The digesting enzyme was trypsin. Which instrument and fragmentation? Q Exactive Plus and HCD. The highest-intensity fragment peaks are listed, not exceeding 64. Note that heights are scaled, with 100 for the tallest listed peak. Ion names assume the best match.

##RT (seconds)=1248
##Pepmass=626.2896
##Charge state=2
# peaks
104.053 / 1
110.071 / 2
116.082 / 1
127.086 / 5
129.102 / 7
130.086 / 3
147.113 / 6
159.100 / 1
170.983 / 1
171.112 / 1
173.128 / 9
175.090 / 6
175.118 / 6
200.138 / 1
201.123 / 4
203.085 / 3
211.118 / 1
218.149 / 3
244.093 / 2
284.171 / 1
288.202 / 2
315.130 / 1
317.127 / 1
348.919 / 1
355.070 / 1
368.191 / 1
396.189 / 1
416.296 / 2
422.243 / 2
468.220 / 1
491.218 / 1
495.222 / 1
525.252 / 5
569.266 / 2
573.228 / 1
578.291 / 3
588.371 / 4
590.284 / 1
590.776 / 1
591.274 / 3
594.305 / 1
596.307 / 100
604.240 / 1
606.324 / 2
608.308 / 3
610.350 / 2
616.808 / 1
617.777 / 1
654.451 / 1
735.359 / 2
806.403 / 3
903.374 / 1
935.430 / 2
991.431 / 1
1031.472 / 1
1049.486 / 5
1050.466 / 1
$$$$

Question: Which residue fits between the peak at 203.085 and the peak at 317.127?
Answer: The spacing of 114.042 matches asparagine (N), whose residue mass is 114.043.

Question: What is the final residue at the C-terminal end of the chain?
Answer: K (lysine).

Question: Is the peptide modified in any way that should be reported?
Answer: Modifications to report: none.

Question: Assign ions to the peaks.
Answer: immonium M 104.053 | y1-H2O 129.102 | y1-NH3 130.086 | y1 147.113 | a2 175.090 | y2-H2O 200.138 | y2-NH3 201.123 | b2 203.085 | y2 218.149 | internal NEA 315.130 | b3 317.127 | y6^2 368.191 | y8^2 468.220 | y9^2 525.252 | y10^2 590.776 | y5 606.324 | precursor-NH3^2 617.777 | y6 735.359 | y7 806.403 | b8 903.374 | y9-H2O 1031.472 | y9 1049.486

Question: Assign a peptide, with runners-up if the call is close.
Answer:
* AMNEAEKEMAK [99%]

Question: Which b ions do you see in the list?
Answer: b2, b3 and b8.